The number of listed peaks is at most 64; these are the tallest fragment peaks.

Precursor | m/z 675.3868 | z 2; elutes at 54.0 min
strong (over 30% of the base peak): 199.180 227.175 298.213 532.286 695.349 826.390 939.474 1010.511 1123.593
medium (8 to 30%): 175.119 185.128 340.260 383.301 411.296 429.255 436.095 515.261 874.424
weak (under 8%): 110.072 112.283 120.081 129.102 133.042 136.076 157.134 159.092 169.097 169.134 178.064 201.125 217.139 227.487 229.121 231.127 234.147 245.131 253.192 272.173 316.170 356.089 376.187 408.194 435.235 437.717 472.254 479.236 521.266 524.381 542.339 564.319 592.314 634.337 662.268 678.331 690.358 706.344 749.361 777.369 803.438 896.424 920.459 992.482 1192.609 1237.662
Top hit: LIIALMYPPYR
Confidence in the match: 0.99
Modifications: none
Chemical formula: C66H104N14O14S
Error: +1.0 ppm
Matched intensity: 82%
Bond coverage: 8 of 10
Measured neutral mass: 1348.759 Da
Order not fixed by the main ion series: P9-Y10
Explained peaks: [(175.119, "y1"), (435.235, "y3"), (532.286, "y4"), (695.349, "y5"), (826.390, "y6"), (939.474, "y7"), (1010.511, "y8"), (1123.593, "y9"), (227.175, "b2"), (340.260, "b3"), (411.296, "b4"), (524.381, "b5"), (515.261, "y4-NH3"), (678.331, "y5-NH3"), (199.180, "a2"), (383.301, "a4"), (157.134, "int(IA-CO)"), (185.128, "int(IA)"), (217.139, "int(LM-CO)"), (245.131, "int(LM)"), (298.213, "int(IIA)"), (316.170, "int(ALM)"), (408.194, "int(LMY)"), (429.255, "int(IALM)"), (136.076, "Y immonium")]

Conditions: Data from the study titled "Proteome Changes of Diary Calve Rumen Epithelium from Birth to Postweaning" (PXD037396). Sample origin: Bos taurus. Conditions of this sample: strain: Holstein; material: rumen epithelium. The enzyme used for digestion was trypsin. Data were collected with HCD fragmentation on Q Exactive HF.